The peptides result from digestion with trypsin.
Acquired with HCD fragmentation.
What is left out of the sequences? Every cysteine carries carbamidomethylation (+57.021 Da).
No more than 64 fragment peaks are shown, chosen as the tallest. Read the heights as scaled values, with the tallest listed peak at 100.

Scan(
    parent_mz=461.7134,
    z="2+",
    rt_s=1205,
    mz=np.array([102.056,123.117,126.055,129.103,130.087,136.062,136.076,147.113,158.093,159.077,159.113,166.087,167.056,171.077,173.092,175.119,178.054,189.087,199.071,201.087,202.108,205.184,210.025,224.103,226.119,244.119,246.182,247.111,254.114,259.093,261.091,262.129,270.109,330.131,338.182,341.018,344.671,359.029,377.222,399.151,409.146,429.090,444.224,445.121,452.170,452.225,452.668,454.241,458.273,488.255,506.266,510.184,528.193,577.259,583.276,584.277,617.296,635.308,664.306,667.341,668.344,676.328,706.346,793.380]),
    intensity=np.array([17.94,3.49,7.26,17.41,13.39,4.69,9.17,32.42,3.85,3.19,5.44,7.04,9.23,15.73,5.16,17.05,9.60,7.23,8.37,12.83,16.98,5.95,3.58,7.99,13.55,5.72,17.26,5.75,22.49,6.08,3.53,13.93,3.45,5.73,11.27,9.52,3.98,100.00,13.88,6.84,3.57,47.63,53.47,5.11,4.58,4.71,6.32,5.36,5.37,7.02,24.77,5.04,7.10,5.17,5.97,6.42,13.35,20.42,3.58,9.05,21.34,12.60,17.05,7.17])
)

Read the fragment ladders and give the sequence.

Precursor neutral mass is 921.412 Da (m/z 461.7134, charge state 2+).

Here is the y series, read from the C-terminus and starting from water plus a proton (19.018):
y1 147.113: +128.095 = K
y2 246.182: +99.069 = V
y3 377.222: +131.040 = M
y4 506.266: +129.044 = E
y5 635.308: +129.042 = E
y6 706.346: +71.038 = A
y7 793.380: +87.034 = S
Between the last y ion and the whole peptide (MH+): 129.04 = E

Result: ESAEEMVK, 921.411 Da (calculated).

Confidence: 0.99
Ions assigned: 147.113 -> y(1), 246.182 -> y(2), 377.222 -> y(3), 506.266 -> y(4), 635.308 -> y(5), 706.346 -> y(6), 793.380 -> y(7), 129.103 -> y(1)-H2O, 130.087 -> y(1)-NH3, 488.255 -> y(4)-H2O, 617.296 -> y(5)-H2O, 344.671 -> y(6)-H2O++, 199.071 -> b(2)-H2O, 270.109 -> b(3)-H2O, 399.151 -> b(4)-H2O, 528.193 -> b(5)-H2O, 102.056 -> a(1), 189.087 -> a(2), 330.131 -> AEE internal